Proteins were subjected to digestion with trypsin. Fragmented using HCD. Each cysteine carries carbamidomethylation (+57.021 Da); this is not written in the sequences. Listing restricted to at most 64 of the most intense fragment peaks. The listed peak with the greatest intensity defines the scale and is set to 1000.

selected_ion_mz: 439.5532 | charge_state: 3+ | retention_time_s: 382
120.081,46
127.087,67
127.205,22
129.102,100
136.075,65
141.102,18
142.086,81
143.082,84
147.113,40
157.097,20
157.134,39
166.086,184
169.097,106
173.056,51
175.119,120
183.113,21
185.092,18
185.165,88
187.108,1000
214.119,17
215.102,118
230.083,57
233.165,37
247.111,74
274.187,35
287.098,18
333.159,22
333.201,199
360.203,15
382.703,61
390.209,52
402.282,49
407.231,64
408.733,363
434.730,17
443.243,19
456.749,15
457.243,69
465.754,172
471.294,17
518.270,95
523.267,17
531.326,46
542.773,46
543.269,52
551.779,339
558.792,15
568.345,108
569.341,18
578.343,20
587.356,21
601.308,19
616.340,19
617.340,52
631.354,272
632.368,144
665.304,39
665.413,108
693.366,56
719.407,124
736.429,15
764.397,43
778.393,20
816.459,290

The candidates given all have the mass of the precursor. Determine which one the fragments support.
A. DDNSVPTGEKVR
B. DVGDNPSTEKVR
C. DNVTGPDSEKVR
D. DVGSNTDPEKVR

B. Matches among the b and y ions: 5 for A, 14 for B, 5 for C and 8 for D.

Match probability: 99%
Identified fragments: 175.119: y1, 274.187: y2, 402.282: y3, 531.326: y4, 632.368: y5, 719.407: y6, 360.203: y6²⁺, 816.459: y7, 408.733: y7²⁺, 465.754: y8²⁺, 523.267: y9²⁺, 551.779: y10²⁺, 601.308: y11²⁺, 215.102: b2, 456.749: y8-H2O²⁺, 457.243: y8-NH3²⁺, 542.773: y10-H2O²⁺, 543.269: y10-NH3²⁺, 187.108: a2, 129.102: internal-VG-CO, 157.097: internal-VG, 173.056: internal-GD, 185.092: internal-PS, 287.098: internal-GDN